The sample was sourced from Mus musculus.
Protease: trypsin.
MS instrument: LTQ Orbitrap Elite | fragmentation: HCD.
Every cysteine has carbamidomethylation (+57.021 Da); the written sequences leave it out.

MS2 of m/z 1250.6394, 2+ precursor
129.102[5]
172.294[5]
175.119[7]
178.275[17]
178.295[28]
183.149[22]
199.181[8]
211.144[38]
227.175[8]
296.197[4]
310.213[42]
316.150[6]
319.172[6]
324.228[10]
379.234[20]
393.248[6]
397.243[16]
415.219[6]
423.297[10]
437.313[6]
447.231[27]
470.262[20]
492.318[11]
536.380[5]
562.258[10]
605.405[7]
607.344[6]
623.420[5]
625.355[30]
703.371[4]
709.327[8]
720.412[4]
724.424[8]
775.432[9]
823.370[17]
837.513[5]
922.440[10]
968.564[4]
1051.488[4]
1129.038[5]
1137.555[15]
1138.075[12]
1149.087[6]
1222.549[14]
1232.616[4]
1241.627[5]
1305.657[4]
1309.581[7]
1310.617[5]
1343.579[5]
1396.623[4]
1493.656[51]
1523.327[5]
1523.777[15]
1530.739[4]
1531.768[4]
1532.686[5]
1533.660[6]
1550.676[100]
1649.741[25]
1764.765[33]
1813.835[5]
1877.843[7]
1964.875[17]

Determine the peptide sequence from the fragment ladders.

For the precursor at m/z 1250.6394 in charge state 2+, the neutral mass is 2499.264 Da.

Here is the y series, read from the C-terminus and starting from water plus a proton (19.018):
y1 175.119: +156.101 = R
y3 319.172: +144.053 = possibly G + S
y4 447.231: +128.059 = Q
y5 562.258: +115.027 = D
y6 709.327: +147.069 = F
y7 823.370: +114.043 = N
y8 922.440: +99.070 = V
y9 1051.488: +129.048 = E
y11 1222.549: +171.061 = possibly G + N
y12 1309.581: +87.032 = S
y13 1396.623: +87.042 = S
Interval from the last y ion to the full peptide (MH+): 1103.65 = a stretch that the mass alone does not identify

b ladder from the N-terminus, baseline proton = 1.007:
b2 227.175: +226.168 = perhaps L/I + L/I
b3 324.228: +97.053 = P
b4 437.313: +113.085 = L/I
b5 536.380: +99.067 = V
b6 623.420: +87.040 = S

Between the cleavages of b 623.420 and y 1396.623, by the precursor mass: 481.24 = a stretch that the mass alone does not identify

These singly charged ions give only part of the sequence: [gap 226.168]PLVS[gap 481.24]SS[gap 171.061]EVNFDQ[gap 144.053]R. Each L may be isoleucine.

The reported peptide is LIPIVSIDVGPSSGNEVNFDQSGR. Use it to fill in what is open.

226.168 = LI (calculated 226.168)
481.24 = IDVGP (calculated 481.254)
171.061 = GN (calculated 171.064)
144.053 = SG (calculated 144.053)
Its calculated mass is 2499.261 Da, and the precursor gives 2499.264.

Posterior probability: 99%
Identified fragments: y1 175.119 | internal IP-28 183.149 | a2 199.181 | internal IP 211.144 | b2 227.175 | internal PIV 310.213 | internal SID 316.150 | y3 319.172 | b3 324.228 | internal PIVS 397.243 | internal VSID 415.219 | internal IPIV 423.297 | b4 437.313 | y4 447.231 | b5 536.380 | y5 562.258 | b6-18 605.405 | b6 623.420 | internal PIVSID 625.355 | y6 709.327 | y7 823.370 | y8 922.440 | y9 1051.488 | y22-17^2 1129.038 | y22^2 1137.555 | y11 1222.549 | prec-18^2 1241.627 | y12 1309.581 | y13 1396.623 | y14 1493.656 | y15-18 1532.686 | y15-17 1533.660 | y15 1550.676 | y16 1649.741 | y17 1764.765 | y18 1877.843 | y19 1964.875